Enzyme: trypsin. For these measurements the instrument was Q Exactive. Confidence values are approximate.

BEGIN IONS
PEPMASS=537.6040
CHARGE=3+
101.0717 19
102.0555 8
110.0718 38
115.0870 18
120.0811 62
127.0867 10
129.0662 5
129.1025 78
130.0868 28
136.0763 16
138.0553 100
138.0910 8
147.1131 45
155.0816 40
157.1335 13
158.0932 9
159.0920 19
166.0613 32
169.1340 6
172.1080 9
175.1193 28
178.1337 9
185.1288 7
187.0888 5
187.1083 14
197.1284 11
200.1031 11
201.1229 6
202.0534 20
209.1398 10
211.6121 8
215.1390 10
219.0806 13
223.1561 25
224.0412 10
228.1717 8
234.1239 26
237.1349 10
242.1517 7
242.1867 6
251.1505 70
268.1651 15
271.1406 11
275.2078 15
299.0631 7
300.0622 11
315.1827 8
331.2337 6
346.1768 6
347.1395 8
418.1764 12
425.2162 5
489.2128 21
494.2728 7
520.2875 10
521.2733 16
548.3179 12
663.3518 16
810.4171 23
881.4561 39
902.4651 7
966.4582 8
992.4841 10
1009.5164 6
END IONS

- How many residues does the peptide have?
  The peptide is 14 residues long.

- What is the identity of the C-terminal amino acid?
  Lysine, i.e. K.

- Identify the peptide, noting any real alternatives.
  AM[+15.9949]QAALQAFDSWKK - 0.99

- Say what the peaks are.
  Q immonium (101.0717), F immonium (120.0811), y1-18 (129.1025), y1-17 (130.0868), y1 (147.1131), b2-64 (155.0816), W immonium (159.0920), b2 (219.0806), int. QAA (271.1406), y2 (275.2078), b3 (347.1395), b4 (418.1764), b5-64 (425.2162), b5 (489.2128), y4 (548.3179), y5 (663.3518), y6 (810.4171), y7 (881.4561), y8-17 (992.4841), y8 (1009.5164)